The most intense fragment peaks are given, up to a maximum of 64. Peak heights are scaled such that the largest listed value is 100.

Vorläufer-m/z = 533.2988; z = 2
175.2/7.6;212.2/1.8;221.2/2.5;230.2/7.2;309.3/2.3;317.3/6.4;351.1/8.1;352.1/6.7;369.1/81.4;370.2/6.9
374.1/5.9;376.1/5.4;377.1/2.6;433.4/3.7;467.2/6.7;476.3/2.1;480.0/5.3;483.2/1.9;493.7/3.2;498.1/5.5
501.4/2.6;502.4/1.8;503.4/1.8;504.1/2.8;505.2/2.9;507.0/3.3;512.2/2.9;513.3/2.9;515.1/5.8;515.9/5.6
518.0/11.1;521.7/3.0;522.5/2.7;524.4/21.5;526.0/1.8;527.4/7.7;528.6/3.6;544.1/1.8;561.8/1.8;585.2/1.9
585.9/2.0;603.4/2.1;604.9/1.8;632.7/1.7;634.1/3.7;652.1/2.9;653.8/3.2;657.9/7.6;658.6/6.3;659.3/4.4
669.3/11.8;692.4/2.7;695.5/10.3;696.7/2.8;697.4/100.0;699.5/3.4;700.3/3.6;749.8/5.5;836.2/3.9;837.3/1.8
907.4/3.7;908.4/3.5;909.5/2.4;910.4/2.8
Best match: (tmt)-SGPPEPPR
Confidence: likely
Alternative assignments: (tmt)-SPPADPPR - unlikely
Neutral mass: 1064.583 Da
Fragment ions, assuming the first: 175.2 y(1) | 369.1 y(3) | 692.4 y(6) | 317.3 b(1) | 697.4 b(5) | 351.1 y(3)-H2O | 669.3 a(5) | 524.4 prec-H2O++ | 370.2 y(3) M+1

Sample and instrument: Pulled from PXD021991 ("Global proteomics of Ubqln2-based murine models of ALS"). Species listed for the study: Homo sapiens and Mus musculus. Sample conditions: material: hippocampus; tmt channels: Ubqln2 knockout and wild type littermates mixed; method: TMT10-plex SPS-MS3, Orbitrap Fusion; fraction: 7. Proteins were digested with trypsin. The spectra were recorded with CID fragmentation. Low-resolution MS/MS; allow 0.5 m/z on fragment masses.